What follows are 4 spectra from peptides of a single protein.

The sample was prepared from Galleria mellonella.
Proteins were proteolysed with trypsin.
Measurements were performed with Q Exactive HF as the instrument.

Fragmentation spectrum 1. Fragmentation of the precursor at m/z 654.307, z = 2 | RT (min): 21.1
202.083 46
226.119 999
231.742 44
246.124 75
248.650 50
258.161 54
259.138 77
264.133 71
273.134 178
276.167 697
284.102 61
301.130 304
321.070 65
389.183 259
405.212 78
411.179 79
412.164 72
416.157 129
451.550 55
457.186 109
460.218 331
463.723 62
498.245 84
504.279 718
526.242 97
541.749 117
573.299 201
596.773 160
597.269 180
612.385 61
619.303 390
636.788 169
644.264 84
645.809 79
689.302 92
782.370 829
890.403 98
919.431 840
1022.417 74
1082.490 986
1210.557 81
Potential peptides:
1. PQYHYDVETR [confident, 99%]
Labelled peaks: b2+ 226.119, y2-NH3+ 259.138, internal YH-CO 273.134, y2+ 276.167, internal YH 301.130, b3+ 389.183, y3+ 405.212, internal HYD 416.157, y7++ 460.218, a4+ 498.245, y4+ 504.279, b4+ 526.242, y8++ 541.749, y9-H2O++ 596.773, y9-NH3++ 597.269, y5+ 619.303, b5+ 689.302, y6+ 782.370, y7+ 919.431, y8+ 1082.490, y9+ 1210.557

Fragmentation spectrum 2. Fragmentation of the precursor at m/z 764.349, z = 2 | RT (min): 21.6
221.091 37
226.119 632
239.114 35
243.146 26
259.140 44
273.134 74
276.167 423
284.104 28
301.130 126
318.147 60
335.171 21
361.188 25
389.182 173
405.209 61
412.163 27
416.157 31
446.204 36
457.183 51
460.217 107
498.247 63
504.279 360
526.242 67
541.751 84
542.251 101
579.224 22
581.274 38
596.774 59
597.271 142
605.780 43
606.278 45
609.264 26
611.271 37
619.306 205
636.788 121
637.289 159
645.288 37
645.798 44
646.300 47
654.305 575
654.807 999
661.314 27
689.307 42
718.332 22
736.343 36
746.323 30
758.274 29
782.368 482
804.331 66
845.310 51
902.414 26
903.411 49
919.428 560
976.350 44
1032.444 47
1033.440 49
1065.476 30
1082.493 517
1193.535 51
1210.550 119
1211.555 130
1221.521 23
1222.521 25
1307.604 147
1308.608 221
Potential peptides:
1. GYPQYHYDVETR [confident, 99%]
Labelled peaks: b2+ 221.091, internal PQ 226.119, y2-NH3+ 259.140, internal YH-CO 273.134, y2+ 276.167, internal YH 301.130, b3+ 318.147, internal YPQ 389.182, y3+ 405.209, internal HYD 416.157, b4+ 446.204, y7++ 460.217, y4+ 504.279, internal PQYH 526.242, y8++ 541.751, y8++ 13C 542.251, internal YHYD 579.224, a5+ 581.274, y9-H2O++ 596.774, y9-NH3++ 597.271, y9++ 605.780, y9++ 13C 606.278, b5+ 609.264, y5+ 619.306, y10-NH3++ 645.798, y10-NH3++ 13C 646.300, y10++ 654.305, internal PQYHY 689.307, a6+ 718.332, b6+ 746.323, y6+ 782.368, internal PQYHYD 804.331, y7+ 919.428, y8+ 1082.493, y9+ 1210.550, y9+ 13C 1211.555, y10+ 1307.604, y10+ 13C 1308.608

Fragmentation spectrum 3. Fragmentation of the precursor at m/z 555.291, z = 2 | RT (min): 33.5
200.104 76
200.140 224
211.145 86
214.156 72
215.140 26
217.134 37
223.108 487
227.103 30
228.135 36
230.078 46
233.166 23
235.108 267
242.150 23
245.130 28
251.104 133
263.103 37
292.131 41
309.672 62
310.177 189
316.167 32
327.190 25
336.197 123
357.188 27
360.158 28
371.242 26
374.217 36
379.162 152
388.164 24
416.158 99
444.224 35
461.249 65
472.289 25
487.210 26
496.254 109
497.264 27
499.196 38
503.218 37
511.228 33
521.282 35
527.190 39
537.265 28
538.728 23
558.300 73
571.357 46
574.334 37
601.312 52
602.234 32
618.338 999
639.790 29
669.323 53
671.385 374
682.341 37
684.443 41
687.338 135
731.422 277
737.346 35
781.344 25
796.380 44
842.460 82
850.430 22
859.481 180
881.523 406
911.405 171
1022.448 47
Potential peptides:
1. SYQLPFAQR [confident, 99%]
Labelled peaks: internal AQ 200.104, internal LP 211.145, internal QL-CO 214.156, internal PF-CO 217.134, a2+ 223.108, internal QL 242.150, internal PF 245.130, b2+ 251.104, internal YQ 292.131, y5++ 309.672, internal PFA 316.167, y3-NH3+ 357.188, y3+ 374.217, b3+ 379.162, internal PFAQ 444.224, y4+ 521.282, y5-NH3+ 601.312, y5+ 618.338, y6+ 731.422, y7-NH3+ 842.460, y7+ 859.481

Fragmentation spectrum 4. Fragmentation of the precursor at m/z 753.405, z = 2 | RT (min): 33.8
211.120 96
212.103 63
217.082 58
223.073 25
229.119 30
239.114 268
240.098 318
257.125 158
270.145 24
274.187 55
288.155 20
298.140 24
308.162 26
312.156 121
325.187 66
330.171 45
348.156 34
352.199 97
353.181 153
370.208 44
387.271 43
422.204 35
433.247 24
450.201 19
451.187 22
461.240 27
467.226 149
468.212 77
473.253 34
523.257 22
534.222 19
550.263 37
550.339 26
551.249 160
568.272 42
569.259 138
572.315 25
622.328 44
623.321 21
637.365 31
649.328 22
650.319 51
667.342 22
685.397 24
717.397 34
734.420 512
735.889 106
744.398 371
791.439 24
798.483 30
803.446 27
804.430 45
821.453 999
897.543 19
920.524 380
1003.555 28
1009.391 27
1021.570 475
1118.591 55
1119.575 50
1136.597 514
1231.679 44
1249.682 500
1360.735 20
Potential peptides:
1. QQLDTVSPSYIVR [confident, 99%]
Labelled peaks: internal DT 217.082, internal LD 229.119, b2-H2O+ 239.114, b2-NH3+ 240.098, b2+ 257.125, internal TVS-H2O 270.145, y2+ 274.187, internal TVS 288.155, internal PSY 348.156, b3-H2O+ 352.199, b3-NH3+ 353.181, b3+ 370.208, y3+ 387.271, internal PSYI 461.240, b4-H2O+ 467.226, b4-NH3+ 468.212, y4+ 550.339, b5-H2O+ 568.272, b5-NH3+ 569.259, y5+ 637.365, b6-H2O+ 667.342, y6-NH3+ 717.397, y6+ 734.420, precursor-H2O++ 744.398, y7-H2O+ 803.446, y7-NH3+ 804.430, y7+ 821.453, y8+ 920.524, y9-H2O+ 1003.555, y9+ 1021.570, y10-H2O+ 1118.591, y10-NH3+ 1119.575, y10+ 1136.597, y11-H2O+ 1231.679, y11+ 1249.682

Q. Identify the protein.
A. Arylphorin (LOC113516268, Q24995).

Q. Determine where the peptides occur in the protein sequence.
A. GYPQYHYDVETR (17-28), PQYHYDVETR (19-28), SYQLPFAQR (308-316), QQLDTVSPSYIVR (491-503).

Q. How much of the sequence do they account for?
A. 5% coverage, from 34 of 702 residues.